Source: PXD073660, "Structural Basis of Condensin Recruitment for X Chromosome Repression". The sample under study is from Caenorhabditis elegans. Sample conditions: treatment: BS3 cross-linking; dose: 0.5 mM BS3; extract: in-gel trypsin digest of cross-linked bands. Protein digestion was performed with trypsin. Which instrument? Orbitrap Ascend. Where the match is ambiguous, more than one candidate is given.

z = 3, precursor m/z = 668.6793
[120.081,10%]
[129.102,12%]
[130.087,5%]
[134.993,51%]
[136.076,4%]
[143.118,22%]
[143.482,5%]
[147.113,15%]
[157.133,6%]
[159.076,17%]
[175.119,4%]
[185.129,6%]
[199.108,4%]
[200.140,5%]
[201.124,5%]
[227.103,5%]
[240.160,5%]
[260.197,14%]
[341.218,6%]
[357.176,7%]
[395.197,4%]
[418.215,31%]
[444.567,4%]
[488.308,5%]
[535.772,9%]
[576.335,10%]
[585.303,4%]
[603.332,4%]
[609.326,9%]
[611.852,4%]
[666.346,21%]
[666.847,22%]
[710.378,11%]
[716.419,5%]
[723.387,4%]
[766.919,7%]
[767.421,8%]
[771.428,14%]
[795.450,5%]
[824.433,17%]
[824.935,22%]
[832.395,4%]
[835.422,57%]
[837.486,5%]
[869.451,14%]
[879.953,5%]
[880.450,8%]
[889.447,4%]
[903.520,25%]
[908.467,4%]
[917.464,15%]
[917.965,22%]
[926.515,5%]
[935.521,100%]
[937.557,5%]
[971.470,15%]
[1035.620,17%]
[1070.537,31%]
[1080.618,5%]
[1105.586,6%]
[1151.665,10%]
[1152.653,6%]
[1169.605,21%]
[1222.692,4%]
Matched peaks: 147.113 = y1 +K | 260.197 = y2 +L | 488.308 = y4 +LD | 603.332 = y5 +D | 716.419 = y6 +L | 1105.586 = y9 +FNQ | 710.378 = y12++ +GEK | 766.919 = y13++ +L | 824.433 = y14++ +D | 917.464 = y15++ +E[Carbamidomethyl] | 357.176 = b3 +GIE[Carbamidomethyl] | 129.102 = y1-H2O | 130.087 = y1-NH3 | 908.467 = y15-H2O++ | 143.118 = a2 | 120.081 = imm F | 767.421 = y13++ 13C | 824.935 = y14++ 13C | 917.965 = y15++ 13C
Suggested sequence: GIE[Carbamidomethyl]DLGEKFNQLDLDLK - 0.25; or [Carbamidomethyl]-GIEDLGEKFNQLDLDLK - 0.15; or anything else - 0.60